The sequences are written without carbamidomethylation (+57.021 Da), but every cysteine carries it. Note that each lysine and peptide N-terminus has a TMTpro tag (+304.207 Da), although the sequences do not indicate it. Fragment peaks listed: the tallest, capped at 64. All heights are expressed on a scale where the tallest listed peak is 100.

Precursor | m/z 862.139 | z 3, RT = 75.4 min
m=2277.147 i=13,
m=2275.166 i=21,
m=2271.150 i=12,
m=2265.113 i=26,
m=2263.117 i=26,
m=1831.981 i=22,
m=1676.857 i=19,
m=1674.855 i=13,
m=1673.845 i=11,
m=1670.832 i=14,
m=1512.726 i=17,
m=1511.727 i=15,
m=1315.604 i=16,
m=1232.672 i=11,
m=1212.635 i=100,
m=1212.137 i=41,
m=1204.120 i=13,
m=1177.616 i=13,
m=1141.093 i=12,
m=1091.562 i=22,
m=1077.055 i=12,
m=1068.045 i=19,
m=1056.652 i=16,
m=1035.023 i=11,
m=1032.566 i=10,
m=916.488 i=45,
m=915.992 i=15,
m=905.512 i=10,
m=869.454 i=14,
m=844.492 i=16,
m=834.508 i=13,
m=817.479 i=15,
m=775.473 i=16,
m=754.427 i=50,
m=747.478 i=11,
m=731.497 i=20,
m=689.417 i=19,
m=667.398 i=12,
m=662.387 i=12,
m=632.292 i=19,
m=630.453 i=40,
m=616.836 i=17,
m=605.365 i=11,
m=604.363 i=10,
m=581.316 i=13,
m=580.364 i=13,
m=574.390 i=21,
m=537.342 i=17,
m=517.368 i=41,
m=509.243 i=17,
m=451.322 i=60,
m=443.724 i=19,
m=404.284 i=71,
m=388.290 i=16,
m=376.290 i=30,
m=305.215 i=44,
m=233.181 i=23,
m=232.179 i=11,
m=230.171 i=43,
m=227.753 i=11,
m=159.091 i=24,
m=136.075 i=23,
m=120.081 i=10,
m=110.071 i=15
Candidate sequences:
#1 VLLTWRPVGMEEDSSEK: 0.99
Formula: C102[13C]14H188N24[15N]4O35S
Intensity explained: 37%
Protein: Brefeldin A-inhibited guanine nucleotide-exchange protein 2 (ARFGEF2, Q9Y6D5)
Residues: 1485-1501
Precursor neutral mass: 2583.395 Da
Termini: one end was not made by the enzyme
Order not fixed by the main ion series: W5-R6, P7-V8, G9-E12
Identified fragments:
immonium W 159.091
whole tag 305.215
a_1 376.290
b_1 404.284
y_1 451.322
b_2 517.368
b_6++ 537.342
y_2 580.364
b_3 630.453
y_3 667.398
b_4 731.497
y_4 754.427
y_5 869.454
b_13++ 915.992
b_6-NH3 1056.652
y_9 1315.604
y_11 1511.727
y_11 isotope 1512.726

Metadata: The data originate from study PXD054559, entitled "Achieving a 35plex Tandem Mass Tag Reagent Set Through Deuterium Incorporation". This sample is of Homo sapiens origin. Enzyme used for proteolysis: trypsin. Tandem mass spectra were obtained by HCD.